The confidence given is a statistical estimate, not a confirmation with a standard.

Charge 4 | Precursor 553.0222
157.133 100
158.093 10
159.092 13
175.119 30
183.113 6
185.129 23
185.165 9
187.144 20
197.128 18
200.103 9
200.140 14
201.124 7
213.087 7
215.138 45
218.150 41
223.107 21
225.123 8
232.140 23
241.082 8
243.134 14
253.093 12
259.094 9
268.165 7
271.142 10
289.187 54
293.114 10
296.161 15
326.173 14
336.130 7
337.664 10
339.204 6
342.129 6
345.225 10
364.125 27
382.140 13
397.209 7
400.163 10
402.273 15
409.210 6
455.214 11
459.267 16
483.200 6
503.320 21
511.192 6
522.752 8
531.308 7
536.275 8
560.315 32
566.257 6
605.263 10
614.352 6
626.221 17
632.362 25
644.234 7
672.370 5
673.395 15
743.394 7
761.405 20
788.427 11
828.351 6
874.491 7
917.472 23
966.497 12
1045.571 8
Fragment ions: 157.133 = a2, 185.129 = b2, 200.140 = y2-H2O, 201.124 = y2-NH3, 218.150 = y2, 289.187 = y3, 296.161 = b3-H2O, 400.163 = int. DHF, 402.273 = y4, 503.320 = y5, 566.257 = b5, 614.352 = y6-H2O, 632.362 = y6, 743.394 = y7-H2O, 761.405 = y7, 828.351 = b7, 874.491 = y8
Rank 1: AIEDHFDKSYELEETLAAK
Match probability: 99%
Alternative assignments: none found
PTMs: none | Calculated monoisotopic mass: 2208.0586 Da | Precursor error: +0.5 ppm | Measured neutral mass: 2208.060 Da | Residues whose order the peaks leave open: A1-I2, E3-H5, F6-D7, K8-E11, A18-K19

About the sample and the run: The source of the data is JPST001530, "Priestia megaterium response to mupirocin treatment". The specimen is from Priestia megaterium NBRC 15308 = ATCC 14581. Conditions of this sample: strain: NBRC 15308 (ATCC 14581). Proteins were digested with trypsin. Spectrometer: Q Exactive.